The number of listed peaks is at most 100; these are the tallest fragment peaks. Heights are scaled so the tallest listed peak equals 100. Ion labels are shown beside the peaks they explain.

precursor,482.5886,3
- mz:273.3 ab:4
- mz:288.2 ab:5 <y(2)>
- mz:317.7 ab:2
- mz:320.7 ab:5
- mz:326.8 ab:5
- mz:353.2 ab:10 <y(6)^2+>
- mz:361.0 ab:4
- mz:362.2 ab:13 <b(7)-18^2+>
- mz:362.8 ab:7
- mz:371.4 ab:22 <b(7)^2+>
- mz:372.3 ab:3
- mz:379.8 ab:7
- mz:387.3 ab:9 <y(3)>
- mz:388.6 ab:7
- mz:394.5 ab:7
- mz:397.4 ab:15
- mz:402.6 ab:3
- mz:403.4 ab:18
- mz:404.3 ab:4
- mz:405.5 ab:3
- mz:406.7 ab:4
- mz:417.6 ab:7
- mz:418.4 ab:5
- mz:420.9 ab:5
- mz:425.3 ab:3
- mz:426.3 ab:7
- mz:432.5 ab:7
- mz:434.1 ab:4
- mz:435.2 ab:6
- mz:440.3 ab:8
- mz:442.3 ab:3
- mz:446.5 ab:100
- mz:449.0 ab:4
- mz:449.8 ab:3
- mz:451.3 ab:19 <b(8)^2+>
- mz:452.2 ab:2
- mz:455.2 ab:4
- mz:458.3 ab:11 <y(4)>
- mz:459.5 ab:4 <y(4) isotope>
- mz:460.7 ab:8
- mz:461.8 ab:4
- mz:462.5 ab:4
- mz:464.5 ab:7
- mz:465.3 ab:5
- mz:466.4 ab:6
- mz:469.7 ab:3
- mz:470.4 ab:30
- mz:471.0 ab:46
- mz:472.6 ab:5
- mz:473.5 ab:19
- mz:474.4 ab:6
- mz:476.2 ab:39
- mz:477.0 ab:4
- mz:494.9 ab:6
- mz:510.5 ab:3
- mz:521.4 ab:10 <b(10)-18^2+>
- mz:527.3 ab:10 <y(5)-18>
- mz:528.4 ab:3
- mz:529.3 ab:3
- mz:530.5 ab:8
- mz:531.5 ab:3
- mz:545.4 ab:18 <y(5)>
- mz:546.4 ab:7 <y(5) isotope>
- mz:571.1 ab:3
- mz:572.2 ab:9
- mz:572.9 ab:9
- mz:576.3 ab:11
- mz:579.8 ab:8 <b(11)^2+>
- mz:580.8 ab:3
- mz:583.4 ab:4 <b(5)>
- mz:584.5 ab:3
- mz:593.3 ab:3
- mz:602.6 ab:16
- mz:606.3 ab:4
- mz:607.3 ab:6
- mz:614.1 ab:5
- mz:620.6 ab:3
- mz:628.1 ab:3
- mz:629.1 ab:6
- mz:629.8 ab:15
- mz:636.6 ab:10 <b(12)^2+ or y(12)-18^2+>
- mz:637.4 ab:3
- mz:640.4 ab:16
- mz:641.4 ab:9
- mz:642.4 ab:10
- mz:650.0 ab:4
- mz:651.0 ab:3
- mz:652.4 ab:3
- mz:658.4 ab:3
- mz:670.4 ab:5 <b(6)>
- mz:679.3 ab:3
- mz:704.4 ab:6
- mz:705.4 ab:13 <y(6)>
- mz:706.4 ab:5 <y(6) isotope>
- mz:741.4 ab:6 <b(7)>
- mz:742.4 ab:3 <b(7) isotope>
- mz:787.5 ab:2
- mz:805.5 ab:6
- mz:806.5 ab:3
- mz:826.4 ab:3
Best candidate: RVEPTSAC[+57.0215]SAVLR (prob. 0.99)
Molecular formula: C59H104N20O20S
Calculated mass: 1444.7456 Da
Precursor mass error: -1.2 ppm
Cleavages seen: 7 of 12
Protein: Protease Do-like PDZ domain-containing protein (CHLRE_13g579901v5, A0A2K3D0A8)
Location: 383-395
Species: Chlamydomonas reinhardtii
Measured neutral mass: 1444.744 Da
Order taken from the database: R1-T5, L12-R13

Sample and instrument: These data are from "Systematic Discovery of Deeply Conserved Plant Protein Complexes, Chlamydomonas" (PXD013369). The sample is from Chlamydomonas reinhardtii. Protein digestion was performed with trypsin. Fragment masses are of low resolution, good to about 0.5 m/z.